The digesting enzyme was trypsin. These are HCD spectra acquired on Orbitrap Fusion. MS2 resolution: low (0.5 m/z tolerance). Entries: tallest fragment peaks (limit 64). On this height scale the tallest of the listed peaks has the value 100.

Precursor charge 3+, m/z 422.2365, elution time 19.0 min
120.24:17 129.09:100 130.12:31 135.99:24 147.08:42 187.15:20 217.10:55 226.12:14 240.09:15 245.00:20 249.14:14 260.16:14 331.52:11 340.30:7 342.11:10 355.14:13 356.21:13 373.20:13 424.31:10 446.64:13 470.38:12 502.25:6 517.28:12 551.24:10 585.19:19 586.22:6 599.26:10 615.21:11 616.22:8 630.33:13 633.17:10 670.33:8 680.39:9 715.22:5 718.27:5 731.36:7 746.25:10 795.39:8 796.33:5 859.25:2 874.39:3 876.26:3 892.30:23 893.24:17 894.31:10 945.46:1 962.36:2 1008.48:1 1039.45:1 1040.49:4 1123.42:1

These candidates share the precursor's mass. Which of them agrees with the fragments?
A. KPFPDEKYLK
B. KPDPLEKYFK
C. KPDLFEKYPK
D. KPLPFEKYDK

Choice A (KPFPDEKYLK). For the b and y ions, the match counts are 15 for A, 7 for B, 3 for C and 6 for D.

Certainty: 99%
Ions assigned:
| m/z | ion |
|---|---|
| 129.09 | y1-H2O |
| 135.99 | imm Y |
| 147.08 | y1 |
| 187.15 | b3++ |
| 226.12 | b2 |
| 260.16 | y2 |
| 355.14 | b3-H2O |
| 373.20 | b3 |
| 446.64 | y7++ |
| 470.38 | b4 |
| 551.24 | y4 |
| 585.19 | b5 |
| 586.22 | b5 iso1 |
| 680.39 | y5 |
| 795.39 | y6 |
| 796.33 | y6 iso1 |
| 874.39 | y7-H2O |
| 1039.45 | y8 |